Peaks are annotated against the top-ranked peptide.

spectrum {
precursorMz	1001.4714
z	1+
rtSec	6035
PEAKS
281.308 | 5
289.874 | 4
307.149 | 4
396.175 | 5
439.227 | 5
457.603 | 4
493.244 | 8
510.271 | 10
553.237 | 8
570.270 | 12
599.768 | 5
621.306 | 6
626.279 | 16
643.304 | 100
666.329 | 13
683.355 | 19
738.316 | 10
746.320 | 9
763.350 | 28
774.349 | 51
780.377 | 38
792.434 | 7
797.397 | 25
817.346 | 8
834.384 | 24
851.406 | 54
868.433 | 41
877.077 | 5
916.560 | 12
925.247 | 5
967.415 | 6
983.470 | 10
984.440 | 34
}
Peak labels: internal PNLN (439.23) | internal PNLNA (510.27) | b5 (570.27) | y6-NH3 (626.28) | y6 (643.30) | b6-NH3 (666.33) | b6 (683.36) | y7 (774.35) | b7-NH3 (780.38) | b7 (797.40) | b8-NH3 (851.41) | b8 (868.43) | p-H2O (983.47) | p-NH3 (984.44)
Candidate sequences:
  LNMPNLNAD (0.99)
Modified residues: none; Calculated monoisotopic mass: 1000.4648 Da; Source protein: Immunoglobulin G-binding protein A (spa, P38507); Organism: Staphylococcus aureus; Measured neutral mass: 1000.464 Da; Residues whose order the peaks leave open: L1-N2, P4-N5

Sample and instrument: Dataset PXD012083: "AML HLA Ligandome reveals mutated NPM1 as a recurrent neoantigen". The sample is from Homo sapiens. The peptides under study were measured in the absence of a protease digestion step. Fragmentation technique: CID.